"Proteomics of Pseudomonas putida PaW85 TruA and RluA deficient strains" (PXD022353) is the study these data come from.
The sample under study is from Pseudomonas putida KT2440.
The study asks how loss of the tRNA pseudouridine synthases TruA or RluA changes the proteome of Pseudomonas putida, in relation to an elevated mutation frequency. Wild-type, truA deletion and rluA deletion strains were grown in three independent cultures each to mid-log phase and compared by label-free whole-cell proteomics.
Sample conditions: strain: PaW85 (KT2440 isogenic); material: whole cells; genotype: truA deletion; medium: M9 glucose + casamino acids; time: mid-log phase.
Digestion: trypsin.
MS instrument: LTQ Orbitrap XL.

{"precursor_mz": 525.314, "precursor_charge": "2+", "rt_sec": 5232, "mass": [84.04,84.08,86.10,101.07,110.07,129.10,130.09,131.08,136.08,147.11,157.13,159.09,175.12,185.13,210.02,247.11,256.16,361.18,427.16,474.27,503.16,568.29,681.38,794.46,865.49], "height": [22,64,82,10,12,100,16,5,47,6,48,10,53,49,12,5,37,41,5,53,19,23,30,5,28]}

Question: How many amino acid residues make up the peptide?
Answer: 9 amino acid residues.

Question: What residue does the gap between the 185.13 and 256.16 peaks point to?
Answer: Taking the difference yields 71.03, in agreement with alanine (A), residue mass 71.04.

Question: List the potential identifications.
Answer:
1. ALALLQQHR - 99%

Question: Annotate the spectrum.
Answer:
imm. L/I	86.10
y1+	175.12
b2+	185.13
a2+	157.13
b3+	256.16
y5+	681.38
y7+	865.49
y4+	568.29
imm. Q-NH3	84.04
imm. H	110.07
imm. Q	101.07
y6+	794.46

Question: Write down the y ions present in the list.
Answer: y1, y4, y5, y6 and y7.

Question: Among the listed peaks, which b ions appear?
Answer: b2 and b3.

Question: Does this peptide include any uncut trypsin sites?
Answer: None were missed.